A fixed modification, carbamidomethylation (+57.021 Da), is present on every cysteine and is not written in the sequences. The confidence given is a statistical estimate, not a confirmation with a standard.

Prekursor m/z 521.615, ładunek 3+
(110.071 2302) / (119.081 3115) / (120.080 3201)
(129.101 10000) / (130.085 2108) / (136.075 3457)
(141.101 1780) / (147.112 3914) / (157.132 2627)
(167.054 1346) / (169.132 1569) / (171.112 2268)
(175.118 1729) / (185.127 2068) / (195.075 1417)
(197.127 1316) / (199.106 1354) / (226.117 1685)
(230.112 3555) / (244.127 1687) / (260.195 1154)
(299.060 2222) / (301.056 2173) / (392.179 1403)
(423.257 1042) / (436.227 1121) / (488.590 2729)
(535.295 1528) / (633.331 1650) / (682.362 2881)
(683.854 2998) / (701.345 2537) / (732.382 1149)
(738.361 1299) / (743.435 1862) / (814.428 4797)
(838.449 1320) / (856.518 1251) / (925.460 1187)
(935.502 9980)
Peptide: VPTSDKPGVFVNFR - 0.99
Calculated monoisotopic mass: 1561.8253 Da
Matched intensity: 34%
Bonds covered: 9 of 13
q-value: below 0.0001
Species: Sparus aurata
Measured neutral mass: 1561.823 Da
Residues whose order the peaks leave open: S4-K6, G8-V9, N12-F13
Interpreted peaks:
m/z 935.502: y8
m/z 120.080: imm. F
m/z 683.854: y12 2+
m/z 682.362: y5
m/z 488.590: y13 3+
m/z 175.118: y1
m/z 633.331: y11 2+
m/z 169.132: a2
m/z 535.295: y4
m/z 838.449: y7
m/z 197.127: b2
m/z 732.382: y13 2+
m/z 436.227: y3

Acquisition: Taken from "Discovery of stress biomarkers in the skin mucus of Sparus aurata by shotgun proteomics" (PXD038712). organism=Sparus aurata. Experimental condition: material: skin mucus; treatment: hypoxia. The protease here was trypsin. The peptides were measured on Q Exactive.